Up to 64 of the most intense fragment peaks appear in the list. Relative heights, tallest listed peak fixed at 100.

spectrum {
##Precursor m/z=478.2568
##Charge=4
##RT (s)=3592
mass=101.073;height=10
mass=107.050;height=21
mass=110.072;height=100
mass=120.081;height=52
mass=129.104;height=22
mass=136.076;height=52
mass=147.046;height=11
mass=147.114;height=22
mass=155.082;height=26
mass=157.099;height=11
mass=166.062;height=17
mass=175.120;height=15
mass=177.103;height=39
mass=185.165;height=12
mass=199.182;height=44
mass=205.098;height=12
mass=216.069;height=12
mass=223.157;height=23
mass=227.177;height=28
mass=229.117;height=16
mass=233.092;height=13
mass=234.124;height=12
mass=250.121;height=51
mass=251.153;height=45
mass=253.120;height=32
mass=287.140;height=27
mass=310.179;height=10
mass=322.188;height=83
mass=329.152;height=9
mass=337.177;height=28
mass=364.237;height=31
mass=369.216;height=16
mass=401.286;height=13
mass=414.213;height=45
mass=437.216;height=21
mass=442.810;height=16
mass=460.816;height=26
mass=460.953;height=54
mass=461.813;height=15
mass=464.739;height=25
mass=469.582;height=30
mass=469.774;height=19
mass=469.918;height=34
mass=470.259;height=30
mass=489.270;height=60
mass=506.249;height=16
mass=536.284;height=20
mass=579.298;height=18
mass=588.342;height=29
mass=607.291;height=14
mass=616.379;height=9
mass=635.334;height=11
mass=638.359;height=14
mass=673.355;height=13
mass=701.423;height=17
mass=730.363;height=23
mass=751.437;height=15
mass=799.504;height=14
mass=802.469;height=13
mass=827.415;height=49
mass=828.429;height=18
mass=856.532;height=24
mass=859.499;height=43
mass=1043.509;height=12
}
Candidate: NYLLHLIDTPGHVDFR (prob. 99%)
Modified residues: none
Chemical formula: C88H132N24O24
Monoisotopic mass: 1908.9846 Da
Mass error: +7.0 ppm
Cleavages seen: 11 of 15
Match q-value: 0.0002
Protein match: Translation factor GUF1, mitochondrial (GUF1, P46943)
Location: 113-128
Protein's organism: Saccharomyces cerevisiae
Neutral mass: 1908.998 Da
Order taken from the database: N1-L4
Marked peaks:
Imm-H	110.072
y2	322.188
Imm-Y	136.076
Imm-F	120.081
a2	250.121
y7	827.415
y7 2+	414.213
y12 3+ isotope	469.918
internal LLH	364.237
y12 3+	469.582
y5 2+	337.177
y8 2+	464.739
y6	730.363
y3	437.216
y4	536.284
b15 3+	579.298
y1	175.120
y9	1043.509
y11 2+	635.334

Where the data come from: Source species: Saccharomyces cerevisiae. Recorded for this sample: material: mitochondria; genotype: fmp40 deletion; method: Orbitrap Exploris 480, DDA positive mode. Enzymatic digestion was performed using trypsin. The fragments were produced by HCD.